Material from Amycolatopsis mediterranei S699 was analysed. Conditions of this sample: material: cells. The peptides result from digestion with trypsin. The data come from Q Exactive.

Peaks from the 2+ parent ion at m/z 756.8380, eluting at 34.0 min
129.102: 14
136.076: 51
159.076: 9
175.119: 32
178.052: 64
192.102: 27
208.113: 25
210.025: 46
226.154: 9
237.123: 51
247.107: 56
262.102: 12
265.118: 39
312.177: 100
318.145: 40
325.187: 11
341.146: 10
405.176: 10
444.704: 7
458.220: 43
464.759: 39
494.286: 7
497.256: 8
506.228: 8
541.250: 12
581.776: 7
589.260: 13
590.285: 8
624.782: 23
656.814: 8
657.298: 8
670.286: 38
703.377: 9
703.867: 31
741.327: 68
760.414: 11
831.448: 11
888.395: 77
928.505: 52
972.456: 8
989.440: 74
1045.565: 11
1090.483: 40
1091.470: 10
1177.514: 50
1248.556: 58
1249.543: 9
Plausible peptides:
#1 YTASTTFAENDHR (99%)
Modifications: none; Molecular formula: C64H93N19O24; Calculated monoisotopic mass: 1511.6641 Da; Share of listed intensity explained: 63%; Backbone bonds with an ion: 10 of 12; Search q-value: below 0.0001; Protein: Oxidoreductase (RAM_01445, A0A9R0U5Q6); Location: 210-222; Order not shown by the fragments: Y1-T2, N10-D11
Matched peaks:
mz,ion
312.177,y2
888.395,y7
989.440,y8
741.327,y6
1248.556,y11
247.107,b2-H2O
136.076,Y immonium
237.123,a2
1177.514,y10
318.145,b3-H2O
1090.483,y9
265.118,b2
670.286,y5
175.119,y1
624.782,y11++
589.260,y10++
541.250,y4
405.176,b4-H2O
159.076,AS internal
506.228,b5-H2O
444.704,y7++